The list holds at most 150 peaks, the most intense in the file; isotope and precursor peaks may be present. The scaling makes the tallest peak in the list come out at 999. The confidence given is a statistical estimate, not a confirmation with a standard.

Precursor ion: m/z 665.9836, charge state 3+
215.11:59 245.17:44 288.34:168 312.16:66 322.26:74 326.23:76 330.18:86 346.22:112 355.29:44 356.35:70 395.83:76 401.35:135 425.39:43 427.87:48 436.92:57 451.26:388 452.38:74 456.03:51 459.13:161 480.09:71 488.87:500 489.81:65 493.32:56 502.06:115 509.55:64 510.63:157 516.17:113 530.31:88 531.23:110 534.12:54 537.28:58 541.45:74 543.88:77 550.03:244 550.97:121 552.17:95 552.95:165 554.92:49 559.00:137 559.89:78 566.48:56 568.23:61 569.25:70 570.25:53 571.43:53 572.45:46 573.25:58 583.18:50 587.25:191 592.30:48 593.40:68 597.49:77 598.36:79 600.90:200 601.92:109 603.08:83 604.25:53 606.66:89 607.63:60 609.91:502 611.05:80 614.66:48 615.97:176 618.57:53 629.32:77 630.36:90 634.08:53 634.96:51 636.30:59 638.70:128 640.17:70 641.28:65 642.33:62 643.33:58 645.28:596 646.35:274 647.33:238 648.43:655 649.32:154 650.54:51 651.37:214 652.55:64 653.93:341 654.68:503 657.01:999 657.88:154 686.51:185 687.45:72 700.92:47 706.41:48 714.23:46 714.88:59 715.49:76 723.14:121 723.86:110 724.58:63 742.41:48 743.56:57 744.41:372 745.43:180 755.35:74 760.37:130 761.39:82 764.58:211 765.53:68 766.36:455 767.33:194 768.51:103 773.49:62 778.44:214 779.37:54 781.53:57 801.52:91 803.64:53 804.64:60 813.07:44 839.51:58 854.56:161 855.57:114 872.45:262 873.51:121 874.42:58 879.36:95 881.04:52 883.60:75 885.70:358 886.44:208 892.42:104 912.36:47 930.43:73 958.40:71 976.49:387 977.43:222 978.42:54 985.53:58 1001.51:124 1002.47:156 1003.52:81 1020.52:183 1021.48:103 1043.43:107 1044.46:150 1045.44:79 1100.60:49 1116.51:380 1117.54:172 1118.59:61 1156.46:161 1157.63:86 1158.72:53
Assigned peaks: 322.26 is y2 | 451.26 is y3 | 452.38 is y3 iso1 | 488.87 is y8²⁺ | 552.95 is y9²⁺ | 609.91 is y10²⁺ | 615.97 is b11²⁺ | 651.37 is y5 | 652.55 is y5 iso1 | 723.14 is y12²⁺ | 723.86 is b13²⁺ | 760.37 is b7-H2O | 761.39 is b7-H2O iso1 | 764.58 is b14-H2O²⁺ | 766.36 is y6 | 767.33 is y6 iso1 | 778.44 is b7 | 779.37 is b7 iso1 | 879.36 is y7 | 892.42 is b8 | 976.49 is y8 | 977.43 is y8 iso1 | 1002.47 is b9-H2O | 1003.52 is b9-H2O iso1 | 1020.52 is b9 | 1021.48 is b9 iso1
Possible identities: {"ETSSM[Oxidation]IINQPLDTVEM[Oxidation]R": 0.99}
Modified residues: oxidation on M5 and oxidation on M16
Molecular formula: C81H138N22O32S2
Error: +0.0 ppm
Share of listed intensity explained: 26%
Bond coverage: 10 of 16

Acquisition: Species in the dataset: Bathymodiolus thermophilus and Bathymodiolus azoricus. Conditions of this sample: material: gill tissue. The sample was digested using trypsin. MS2 resolution: low (0.5 m/z tolerance).